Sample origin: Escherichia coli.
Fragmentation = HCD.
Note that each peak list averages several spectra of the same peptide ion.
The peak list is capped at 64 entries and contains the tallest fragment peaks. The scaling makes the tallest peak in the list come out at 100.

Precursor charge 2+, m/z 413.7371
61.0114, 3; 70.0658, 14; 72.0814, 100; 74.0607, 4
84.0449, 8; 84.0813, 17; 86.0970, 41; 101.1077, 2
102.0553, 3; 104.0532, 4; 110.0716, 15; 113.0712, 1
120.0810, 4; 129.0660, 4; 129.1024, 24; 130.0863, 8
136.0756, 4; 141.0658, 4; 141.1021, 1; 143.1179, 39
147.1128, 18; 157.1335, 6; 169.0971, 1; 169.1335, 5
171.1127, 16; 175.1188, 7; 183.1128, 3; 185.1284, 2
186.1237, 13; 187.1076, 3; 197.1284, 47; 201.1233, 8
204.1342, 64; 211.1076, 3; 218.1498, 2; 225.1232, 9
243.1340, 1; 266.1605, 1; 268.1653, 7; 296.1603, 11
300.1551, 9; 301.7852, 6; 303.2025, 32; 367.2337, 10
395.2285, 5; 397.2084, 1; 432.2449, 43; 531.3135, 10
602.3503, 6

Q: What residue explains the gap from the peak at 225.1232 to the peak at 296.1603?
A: The distance between the peaks is 71.0371, which fits the residue mass of alanine (A), 71.0371.

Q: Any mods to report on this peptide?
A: Modified: yes (cyclisation to pyroglutamate on E1).

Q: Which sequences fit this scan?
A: E(pyro)LAVEVGK [firm, 99%]

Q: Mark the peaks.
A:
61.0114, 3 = n/a; 70.0658, 14 = n/a; 72.0814, 100 = immonium V; 74.0607, 4 = n/a
84.0449, 8 = a1; 84.0813, 17 = immonium K-NH3; 86.0970, 41 = immonium L/I; 101.1077, 2 = immonium K
102.0553, 3 = immonium E; 104.0532, 4 = n/a; 110.0716, 15 = n/a; 113.0712, 1 = n/a
120.0810, 4 = n/a; 129.0660, 4 = n/a; 129.1024, 24 = y1-H2O; 130.0863, 8 = y1-NH3
136.0756, 4 = n/a; 141.0658, 4 = n/a; 141.1021, 1 = n/a; 143.1179, 39 = internal AV-CO
147.1128, 18 = y1; 157.1335, 6 = internal LA-CO; 169.0971, 1 = n/a; 169.1335, 5 = n/a
171.1127, 16 = internal AV; 175.1188, 7 = n/a; 183.1128, 3 = n/a; 185.1284, 2 = internal LA
186.1237, 13 = y2-H2O; 187.1076, 3 = y2-NH3; 197.1284, 47 = a2; 201.1233, 8 = n/a
204.1342, 64 = y2; 211.1076, 3 = n/a; 218.1498, 2 = n/a; 225.1232, 9 = b2
243.1340, 1 = n/a; 266.1605, 1 = y5++; 268.1653, 7 = a3; 296.1603, 11 = b3
300.1551, 9 = internal AVE; 301.7852, 6 = n/a; 303.2025, 32 = y3; 367.2337, 10 = a4
395.2285, 5 = b4; 397.2084, 1 = n/a; 432.2449, 43 = y4; 531.3135, 10 = y5
602.3503, 6 = y6

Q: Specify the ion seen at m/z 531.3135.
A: The annotation at m/z 531.3135 is y5, which stands for the last 5 residues (VEVGK), charge 1+.

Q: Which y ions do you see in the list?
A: y1, y2, y3, y4, y5 and y6.